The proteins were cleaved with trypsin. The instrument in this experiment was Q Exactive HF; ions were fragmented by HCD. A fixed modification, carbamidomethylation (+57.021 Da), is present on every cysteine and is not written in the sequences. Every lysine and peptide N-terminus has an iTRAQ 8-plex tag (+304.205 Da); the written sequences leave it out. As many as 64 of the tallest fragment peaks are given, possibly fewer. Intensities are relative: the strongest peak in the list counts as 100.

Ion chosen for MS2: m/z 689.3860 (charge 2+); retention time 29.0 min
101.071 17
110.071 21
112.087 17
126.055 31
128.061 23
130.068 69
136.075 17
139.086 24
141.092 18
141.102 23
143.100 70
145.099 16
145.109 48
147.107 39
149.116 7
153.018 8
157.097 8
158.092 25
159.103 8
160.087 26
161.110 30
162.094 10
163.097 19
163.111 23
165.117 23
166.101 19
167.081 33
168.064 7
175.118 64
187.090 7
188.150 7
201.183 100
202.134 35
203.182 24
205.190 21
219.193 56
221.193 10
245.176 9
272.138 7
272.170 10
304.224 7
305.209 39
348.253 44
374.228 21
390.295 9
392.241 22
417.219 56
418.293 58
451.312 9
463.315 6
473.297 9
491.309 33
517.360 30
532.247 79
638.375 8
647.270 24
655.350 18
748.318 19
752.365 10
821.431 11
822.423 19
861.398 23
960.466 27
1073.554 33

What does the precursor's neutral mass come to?
1376.757 Da, where the mass equals 2 times (m/z − 1.00728).

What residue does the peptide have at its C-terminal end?
Arginine, R.

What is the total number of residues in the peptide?
9 residues in total.

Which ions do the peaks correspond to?
175.12 (y1), 417.22 (y3), 532.25 (y4), 647.27 (y5), 748.32 (y6), 861.40 (y7), 960.47 (y8), 418.29 (b1), 517.36 (b2), 158.09 (y1-NH3), 272.14 (y2-NH3), 390.30 (a1), 101.07 (imm. Q), 112.09 (imm. R-NH3), 305.21 (intact tag)

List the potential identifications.
IVITN(+0.98)DQNR
Confidence: almost certain, 99%

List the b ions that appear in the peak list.
b1 and b2.

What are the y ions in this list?
y1, y3, y4, y5, y6, y7 and y8.

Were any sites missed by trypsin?
Zero missed sites.

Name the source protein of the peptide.
Endoplasmic reticulum chaperone BiP (Hsc70-3, P29844), residues 524 to 532 (not unique: other genes encoding it, 1).